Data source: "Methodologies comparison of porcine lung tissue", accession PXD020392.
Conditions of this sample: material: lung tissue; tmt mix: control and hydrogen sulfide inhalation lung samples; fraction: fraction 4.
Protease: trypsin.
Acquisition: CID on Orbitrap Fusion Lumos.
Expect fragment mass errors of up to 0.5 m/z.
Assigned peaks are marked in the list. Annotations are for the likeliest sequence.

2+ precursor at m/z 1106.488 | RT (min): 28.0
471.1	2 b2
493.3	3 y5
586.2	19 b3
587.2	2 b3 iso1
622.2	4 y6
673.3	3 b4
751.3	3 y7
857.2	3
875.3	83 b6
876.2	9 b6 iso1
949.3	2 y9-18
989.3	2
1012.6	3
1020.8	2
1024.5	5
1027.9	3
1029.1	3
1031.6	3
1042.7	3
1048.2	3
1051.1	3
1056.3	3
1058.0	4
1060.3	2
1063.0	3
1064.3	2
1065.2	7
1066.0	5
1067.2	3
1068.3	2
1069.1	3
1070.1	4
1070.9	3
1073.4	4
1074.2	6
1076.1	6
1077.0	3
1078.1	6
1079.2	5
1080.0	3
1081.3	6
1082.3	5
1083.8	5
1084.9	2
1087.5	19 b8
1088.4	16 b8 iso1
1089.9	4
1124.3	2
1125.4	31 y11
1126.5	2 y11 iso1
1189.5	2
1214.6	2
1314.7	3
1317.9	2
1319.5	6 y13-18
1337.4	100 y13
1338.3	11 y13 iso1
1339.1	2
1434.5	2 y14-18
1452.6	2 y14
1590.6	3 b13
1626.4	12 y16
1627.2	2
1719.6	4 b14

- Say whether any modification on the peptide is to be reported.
  Yes. To be listed: a TMT 6/10/11-plex tag on the N-terminus.

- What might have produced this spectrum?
  [TMT6plex]-LQDSSDPDTGSEEEGSSSR - almost certain